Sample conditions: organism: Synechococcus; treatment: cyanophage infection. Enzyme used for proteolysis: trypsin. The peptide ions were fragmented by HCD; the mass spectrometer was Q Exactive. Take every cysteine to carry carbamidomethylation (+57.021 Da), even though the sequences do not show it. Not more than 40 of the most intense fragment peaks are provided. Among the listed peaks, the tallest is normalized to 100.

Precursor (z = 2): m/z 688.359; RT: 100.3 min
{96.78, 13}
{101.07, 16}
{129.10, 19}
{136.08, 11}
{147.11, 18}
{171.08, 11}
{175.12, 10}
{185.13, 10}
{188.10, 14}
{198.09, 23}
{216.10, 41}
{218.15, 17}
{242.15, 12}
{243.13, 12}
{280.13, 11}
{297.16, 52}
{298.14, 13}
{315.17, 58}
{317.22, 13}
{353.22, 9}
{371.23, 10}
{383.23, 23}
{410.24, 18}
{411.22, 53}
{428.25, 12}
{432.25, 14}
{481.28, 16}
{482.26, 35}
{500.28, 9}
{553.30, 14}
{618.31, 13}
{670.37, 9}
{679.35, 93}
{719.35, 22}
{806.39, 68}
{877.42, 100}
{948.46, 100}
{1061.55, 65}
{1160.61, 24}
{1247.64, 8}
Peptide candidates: {"QSVLAASTADDVAK": "firm"}
Modifications: none; Molecular formula: C57H98N16O23; Bonds covered: 12 of 13; Observed mass: 1374.703 Da
Assignments:
  101.07 a1
  129.10 y1-H2O
  147.11 y1
  185.13 internal-LA
  188.10 a2
  198.09 b2-H2O
  216.10 b2
  218.15 y2
  297.16 b3-H2O
  298.14 b3-NH3
  315.17 b3
  317.22 y3
  410.24 b4-H2O
  411.22 b4-NH3
  428.25 b4
  432.25 y4
  481.28 b5-H2O
  482.26 b5-NH3
  553.30 b6-NH3
  618.31 y6
  679.35 prec-H2O^2
  719.35 y7
  806.39 y8
  877.42 y9
  948.46 y10
  1061.55 y11
  1160.61 y12
  1247.64 y13